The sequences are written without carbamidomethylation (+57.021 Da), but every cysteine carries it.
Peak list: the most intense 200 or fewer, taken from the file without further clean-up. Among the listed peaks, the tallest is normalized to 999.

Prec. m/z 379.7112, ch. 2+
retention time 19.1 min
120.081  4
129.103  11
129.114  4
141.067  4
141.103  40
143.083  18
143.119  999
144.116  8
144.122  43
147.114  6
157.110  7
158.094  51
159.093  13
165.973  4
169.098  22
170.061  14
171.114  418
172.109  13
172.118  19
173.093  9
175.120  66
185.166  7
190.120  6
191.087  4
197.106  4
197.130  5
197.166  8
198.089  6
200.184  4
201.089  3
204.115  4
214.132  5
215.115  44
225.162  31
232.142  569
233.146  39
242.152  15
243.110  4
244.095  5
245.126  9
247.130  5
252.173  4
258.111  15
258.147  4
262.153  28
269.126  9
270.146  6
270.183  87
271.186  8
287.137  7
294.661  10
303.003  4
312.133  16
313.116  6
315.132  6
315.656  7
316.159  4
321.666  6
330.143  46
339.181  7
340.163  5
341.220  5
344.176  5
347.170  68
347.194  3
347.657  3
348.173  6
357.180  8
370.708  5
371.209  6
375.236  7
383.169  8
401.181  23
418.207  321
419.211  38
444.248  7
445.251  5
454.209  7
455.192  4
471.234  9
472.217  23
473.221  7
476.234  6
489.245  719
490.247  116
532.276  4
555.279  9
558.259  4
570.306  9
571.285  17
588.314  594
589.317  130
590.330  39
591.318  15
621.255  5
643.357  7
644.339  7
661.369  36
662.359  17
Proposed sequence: GIVAADGR
Confidence: very strong, 99%
Modified residues: none; Calculated monoisotopic mass: 757.4083 Da; Explained intensity: 89%; Cleavages seen: 6 of 7; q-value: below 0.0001; Source protein: Protein 4.1 homolog isoform X1 (LOC113494423, A0A7E5VJS5); Taxon: Trichoplusia ni; Neutral mass: 757.408 Da
Fragment ions:
  129.114 imm R
  143.083 int. AA
  143.119 a_2
  144.122 a_2 13C
  157.110 y_1-H2O
  158.094 y_1-NH3
  171.114 b_2
  172.118 b_2 13C
  175.120 y_1
  214.132 y_2-H2O
  215.115 y_2-NH3
  232.142 y_2
  233.146 y_2 13C
  242.152 int. VAA
  244.095 int. ADG
  245.126 y_5^2
  252.173 b_3-H2O
  258.111 int. AAD
  270.183 b_3
  271.186 b_3 13C
  294.661 y_6^2
  315.132 int. AADG
  330.143 y_3-NH3
  341.220 b_4
  347.170 y_3
  348.173 y_3 13C
  357.180 int. VAAD
  370.708 precursor-H2O^2
  401.181 y_4-NH3
  418.207 y_4
  419.211 y_4 13C
  471.234 y_5-H2O
  472.217 y_5-NH3
  473.221 y_5-NH3 13C
  489.245 y_5
  490.247 y_5 13C
  570.306 y_6-H2O
  571.285 y_6-NH3
  588.314 y_6
  589.317 y_6 13C

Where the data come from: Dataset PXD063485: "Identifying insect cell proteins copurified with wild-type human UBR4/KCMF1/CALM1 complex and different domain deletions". Taxon: Trichoplusia ni. Sample conditions: strain: High Five cells; material: purified recombinant human UBR4/KCMF1/CALM1 complex with copurified insect proteins; extract: HisTrap affinity and size-exclusion purification. The protein sample was treated with trypsin for digestion. Spectra were acquired by HCD fragmentation; the instrument was Orbitrap Exploris 480.